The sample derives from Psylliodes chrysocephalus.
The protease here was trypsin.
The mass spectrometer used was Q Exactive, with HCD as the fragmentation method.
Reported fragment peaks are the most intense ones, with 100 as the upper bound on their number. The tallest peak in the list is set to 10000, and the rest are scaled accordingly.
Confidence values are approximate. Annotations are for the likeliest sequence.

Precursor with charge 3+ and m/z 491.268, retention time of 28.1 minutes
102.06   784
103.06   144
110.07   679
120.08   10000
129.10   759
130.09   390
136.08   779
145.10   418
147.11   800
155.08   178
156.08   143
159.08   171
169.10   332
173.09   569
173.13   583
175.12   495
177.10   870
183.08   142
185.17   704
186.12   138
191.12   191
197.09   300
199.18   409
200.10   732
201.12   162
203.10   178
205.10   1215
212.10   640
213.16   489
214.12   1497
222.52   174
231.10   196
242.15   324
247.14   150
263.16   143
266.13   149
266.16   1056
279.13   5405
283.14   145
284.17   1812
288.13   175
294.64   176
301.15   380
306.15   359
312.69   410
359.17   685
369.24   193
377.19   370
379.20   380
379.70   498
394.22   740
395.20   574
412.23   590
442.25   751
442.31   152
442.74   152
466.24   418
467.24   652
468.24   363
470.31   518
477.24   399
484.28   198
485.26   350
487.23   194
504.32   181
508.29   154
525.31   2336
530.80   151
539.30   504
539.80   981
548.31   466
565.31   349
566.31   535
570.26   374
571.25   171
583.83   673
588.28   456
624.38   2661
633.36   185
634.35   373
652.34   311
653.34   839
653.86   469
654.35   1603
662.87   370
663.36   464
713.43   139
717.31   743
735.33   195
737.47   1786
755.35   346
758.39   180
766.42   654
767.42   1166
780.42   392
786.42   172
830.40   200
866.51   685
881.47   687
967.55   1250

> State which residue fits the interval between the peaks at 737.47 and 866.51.
Here the gap is 129.04, a match for glutamate (E) with its residue mass of 129.04.

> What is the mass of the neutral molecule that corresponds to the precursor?
Evaluating 3 × (m/z − 1.00728) gives 1470.782 Da.

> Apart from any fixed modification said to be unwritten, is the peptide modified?
Nope.

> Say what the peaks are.
147.11 y1 +K; 284.17 y2 +H; 412.23 y3 +Q; 525.31 y4 +L; 263.16 y4++; 624.38 y5 +V; 312.69 y5++; 737.47 y6 +I; 369.24 y6++; 866.51 y7 +E; 967.55 y8 +T; 484.28 y8++; 548.31 y9++ +Q; 583.83 y10++ +A; 634.35 y11++ +T; 662.87 y12++ +G; 205.10 b2 +FG; 306.15 b3 +T; 735.33 b7; 129.10 y1-H2O; 130.09 y1-NH3; 266.16 y2-H2O; 394.22 y3-H2O; 395.20 y3-NH3; 508.29 y4-NH3; 539.30 y9-H2O++; 539.80 y9-NH3++; 653.86 y12-H2O++; 288.13 b3-H2O; 487.23 b5-H2O; 588.28 b6-H2O; 717.31 b7-H2O; 830.40 b8-H2O; 177.10 a2; 485.26 precursor-H2O+++; 145.10 internal-TA-CO; 155.08 internal-TA-H2O; 159.08 internal-GT; 173.09 internal-TA; 185.17 internal-IV-CO; 200.10 internal-AQ; 203.10 internal-TE-CO; 213.16 internal-IV; 231.10 internal-TE; 242.15 internal-LQ; 283.14 internal-TAQ-H2O; 301.15 internal-TAQ; 102.06 imm(E); 110.07 imm(H); 120.08 imm(F); 663.36 y12++ 13C

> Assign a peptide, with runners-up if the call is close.
FGTAQTEIVLQHK
Confidence: 0.99
Could also be: n/a

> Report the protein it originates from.
UDP-glucuronosyltransferase (PSYICH_LOCUS7315, A0A9P0CNW4), residues 103 to 115.